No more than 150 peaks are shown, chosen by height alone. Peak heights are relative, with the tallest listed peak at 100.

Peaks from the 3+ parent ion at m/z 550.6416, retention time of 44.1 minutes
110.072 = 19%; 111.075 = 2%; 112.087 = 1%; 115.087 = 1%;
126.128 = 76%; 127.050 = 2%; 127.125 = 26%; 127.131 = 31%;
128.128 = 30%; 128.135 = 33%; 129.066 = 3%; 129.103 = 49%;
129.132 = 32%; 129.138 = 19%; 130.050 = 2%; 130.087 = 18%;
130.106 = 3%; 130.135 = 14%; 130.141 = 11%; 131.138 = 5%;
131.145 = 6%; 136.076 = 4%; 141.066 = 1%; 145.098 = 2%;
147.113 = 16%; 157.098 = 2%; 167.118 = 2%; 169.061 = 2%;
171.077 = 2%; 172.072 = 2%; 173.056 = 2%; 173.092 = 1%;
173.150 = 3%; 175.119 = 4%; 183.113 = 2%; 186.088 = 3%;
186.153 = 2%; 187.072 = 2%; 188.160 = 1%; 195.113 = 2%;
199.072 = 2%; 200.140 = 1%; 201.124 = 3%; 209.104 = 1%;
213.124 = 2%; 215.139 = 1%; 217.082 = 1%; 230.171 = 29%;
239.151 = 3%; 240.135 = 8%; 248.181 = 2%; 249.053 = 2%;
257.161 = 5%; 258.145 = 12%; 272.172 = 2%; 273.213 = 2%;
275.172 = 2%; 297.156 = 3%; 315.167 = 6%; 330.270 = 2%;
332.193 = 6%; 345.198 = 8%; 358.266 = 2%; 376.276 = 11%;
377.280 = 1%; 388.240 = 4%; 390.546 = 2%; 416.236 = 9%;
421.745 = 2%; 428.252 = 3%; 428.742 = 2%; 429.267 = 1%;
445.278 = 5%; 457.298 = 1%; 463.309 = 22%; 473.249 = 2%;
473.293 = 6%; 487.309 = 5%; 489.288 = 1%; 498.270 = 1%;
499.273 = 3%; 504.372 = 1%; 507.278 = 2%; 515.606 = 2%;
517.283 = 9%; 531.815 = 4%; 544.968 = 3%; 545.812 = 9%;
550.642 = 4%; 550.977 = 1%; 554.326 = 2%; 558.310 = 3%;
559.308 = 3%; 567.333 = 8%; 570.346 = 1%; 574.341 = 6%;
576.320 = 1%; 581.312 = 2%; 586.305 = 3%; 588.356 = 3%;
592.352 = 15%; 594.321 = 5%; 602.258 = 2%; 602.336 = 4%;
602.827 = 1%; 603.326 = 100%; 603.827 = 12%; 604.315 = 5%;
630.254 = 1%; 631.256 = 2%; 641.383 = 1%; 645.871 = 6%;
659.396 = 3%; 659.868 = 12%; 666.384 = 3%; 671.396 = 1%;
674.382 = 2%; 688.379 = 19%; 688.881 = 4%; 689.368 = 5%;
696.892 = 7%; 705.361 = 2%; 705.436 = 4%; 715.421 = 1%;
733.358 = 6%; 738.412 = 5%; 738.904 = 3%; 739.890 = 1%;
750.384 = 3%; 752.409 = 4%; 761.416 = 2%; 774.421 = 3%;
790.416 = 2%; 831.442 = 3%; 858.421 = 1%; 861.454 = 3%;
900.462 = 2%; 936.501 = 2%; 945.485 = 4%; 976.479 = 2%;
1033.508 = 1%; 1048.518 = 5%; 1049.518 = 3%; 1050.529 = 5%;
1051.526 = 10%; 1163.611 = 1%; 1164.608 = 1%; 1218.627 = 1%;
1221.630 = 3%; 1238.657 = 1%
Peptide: K[TMT6plex]ETADGNLESK[TMT6plex]
Match confidence: secure, 98%
Elemental formula: C64[13C]8H122N16[15N]2O25
Calculated mass: 1648.9038 Da
Explained intensity: 42%
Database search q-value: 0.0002
Organism: Drosophila melanogaster
Precursor neutral mass: 1648.903 Da
Stretches of unproven order: K1-E2
Ions assigned: tag reporter (126.128), tag reporter (127.125), tag reporter (127.131), tag reporter (128.128), tag reporter (128.135), tag reporter (129.132), tag reporter (129.138), tag reporter (130.135), tag reporter (130.141), tag reporter (131.138), tag reporter (131.145), cleaved tag (230.171), a1+ (330.270), y1-H2O+ (358.266), y1+ (376.276), y1+ isotope (377.280), y2+ (463.309), b7++ (473.249), b2+ (487.309), parent-NH3+++ (544.968), parent+++ (550.642), parent+++ isotope (550.977), b3-H2O+ (570.346), y3-H2O+ (574.341), b3+ (588.356), y3+ (592.352), b4-H2O+ (641.383), b4+ (659.396), y4+ (705.436), b5+ (774.421), b6+ (831.442), b7+ (945.485), y9+ (1163.611), y9+ isotope (1164.608)

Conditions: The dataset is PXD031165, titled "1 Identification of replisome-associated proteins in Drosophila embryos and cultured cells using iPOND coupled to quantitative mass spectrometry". The material is from Drosophila melanogaster. Recorded for this sample: extract: iPOND streptavidin pull-down of EdU-labelled nascent chromatin; multiplexed conditions: EdU pulse and thymidine chase replicates. Proteolysis: trypsin. Ion dissociation was performed by HCD.